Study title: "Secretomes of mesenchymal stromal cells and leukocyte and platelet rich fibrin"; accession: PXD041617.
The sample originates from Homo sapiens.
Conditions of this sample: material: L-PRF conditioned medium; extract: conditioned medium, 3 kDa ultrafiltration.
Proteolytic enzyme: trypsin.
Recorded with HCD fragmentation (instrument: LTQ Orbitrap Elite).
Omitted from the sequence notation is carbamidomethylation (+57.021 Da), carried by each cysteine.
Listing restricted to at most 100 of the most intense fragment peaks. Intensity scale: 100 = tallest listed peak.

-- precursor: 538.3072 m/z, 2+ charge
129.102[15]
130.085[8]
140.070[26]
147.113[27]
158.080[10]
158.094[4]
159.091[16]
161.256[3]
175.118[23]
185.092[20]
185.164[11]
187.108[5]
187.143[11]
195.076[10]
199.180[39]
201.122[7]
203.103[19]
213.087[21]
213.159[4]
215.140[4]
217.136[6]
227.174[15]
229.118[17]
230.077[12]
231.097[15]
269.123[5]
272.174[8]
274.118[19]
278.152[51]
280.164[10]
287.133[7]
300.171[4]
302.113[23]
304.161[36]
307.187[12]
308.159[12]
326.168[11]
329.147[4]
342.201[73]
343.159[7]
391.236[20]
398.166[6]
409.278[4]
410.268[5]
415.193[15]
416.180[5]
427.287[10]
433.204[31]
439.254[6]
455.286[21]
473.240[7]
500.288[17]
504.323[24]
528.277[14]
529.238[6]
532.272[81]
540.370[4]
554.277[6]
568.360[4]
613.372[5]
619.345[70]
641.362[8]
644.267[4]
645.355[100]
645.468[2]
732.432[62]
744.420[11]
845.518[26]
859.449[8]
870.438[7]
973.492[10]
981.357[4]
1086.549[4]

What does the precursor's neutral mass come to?
1074.600 Da, the result of (m/z minus 1.00728) times 2.

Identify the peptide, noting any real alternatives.
1. ETLLDLIMK 0.99

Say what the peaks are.
129.102 y1-H2O; 130.085 y1-NH3; 147.113 y1; 203.103 a2; 213.087 b2-H2O; 231.097 b2; 278.152 y2; 326.168 b3-H2O; 342.201 int LLD; 391.236 y3; 439.254 b4-H2O; 455.286 int LLDL; 473.240 int DLIM; 504.323 y4; 554.277 b5-H2O; 619.345 y5; 732.432 y6; 845.518 y7

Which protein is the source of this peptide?
Ras-related protein Rab-27B (RAB27B, O00194), residues 175 to 183.

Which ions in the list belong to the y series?
y1, y2, y3, y4, y5, y6 and y7.